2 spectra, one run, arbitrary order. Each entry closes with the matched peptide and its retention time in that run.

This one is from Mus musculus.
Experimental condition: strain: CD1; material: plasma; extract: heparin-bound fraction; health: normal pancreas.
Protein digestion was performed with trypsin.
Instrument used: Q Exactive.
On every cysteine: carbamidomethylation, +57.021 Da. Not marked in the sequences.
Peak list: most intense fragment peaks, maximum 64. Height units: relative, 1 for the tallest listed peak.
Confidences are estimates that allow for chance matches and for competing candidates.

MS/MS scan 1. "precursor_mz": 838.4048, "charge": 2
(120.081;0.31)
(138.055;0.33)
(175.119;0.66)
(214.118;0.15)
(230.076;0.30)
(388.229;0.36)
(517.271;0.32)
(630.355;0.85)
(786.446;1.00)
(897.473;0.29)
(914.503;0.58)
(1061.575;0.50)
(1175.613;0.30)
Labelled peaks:
* 120.08 = immonium F
* 175.12 = y1
* 214.12 = int. VN
* 230.08 = int. ND
* 388.23 = y3
* 517.27 = y4
* 630.36 = y5
* 786.45 = y7
* 897.47 = y8-NH3
* 914.50 = y8
* 1061.58 = y9
* 1175.61 = y10
Top hit: GDVNDNFQGVLQ(deam)NVR
ID confidence: 90%
Close rivals: GDVNDNFQGVLQN(deam)VR [5%]
tR = 54.2 min

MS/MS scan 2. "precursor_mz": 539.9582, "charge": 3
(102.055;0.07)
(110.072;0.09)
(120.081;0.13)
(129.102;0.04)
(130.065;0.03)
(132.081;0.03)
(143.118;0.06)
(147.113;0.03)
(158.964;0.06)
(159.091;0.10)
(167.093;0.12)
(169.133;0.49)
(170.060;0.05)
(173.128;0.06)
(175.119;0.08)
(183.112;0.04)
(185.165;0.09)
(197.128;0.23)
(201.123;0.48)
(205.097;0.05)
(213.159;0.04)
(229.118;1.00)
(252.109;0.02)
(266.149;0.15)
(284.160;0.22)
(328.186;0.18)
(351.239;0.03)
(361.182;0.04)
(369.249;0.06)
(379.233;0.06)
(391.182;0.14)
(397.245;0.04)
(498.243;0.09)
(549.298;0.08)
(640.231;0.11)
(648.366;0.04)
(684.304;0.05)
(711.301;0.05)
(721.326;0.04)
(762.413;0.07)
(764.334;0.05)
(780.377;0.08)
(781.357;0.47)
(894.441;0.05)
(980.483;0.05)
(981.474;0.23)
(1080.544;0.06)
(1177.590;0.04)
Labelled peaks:
* 102.06 = immonium E
* 110.07 = immonium H
* 169.13 = int. PV-CO
* 175.12 = y1
* 185.17 = int. VL-CO
* 197.13 = int. PV
* 201.12 = a2
* 213.16 = int. VL
* 229.12 = b2
* 266.15 = int. PVS-H2O
* 284.16 = int. PVS
* 328.19 = b3
* 361.18 = y3
* 391.18 = y7^2
* 397.25 = int. LPVS
* 498.24 = y4
* 684.30 = y6
* 764.33 = y7-NH3
* 781.36 = y7
* 894.44 = y8
* 981.47 = y9
* 1080.54 = y10
* 1177.59 = y11
Top hit: VEVLPVSLPGEHGQ(deam)R
ID confidence: 95%
tR = 45.6 min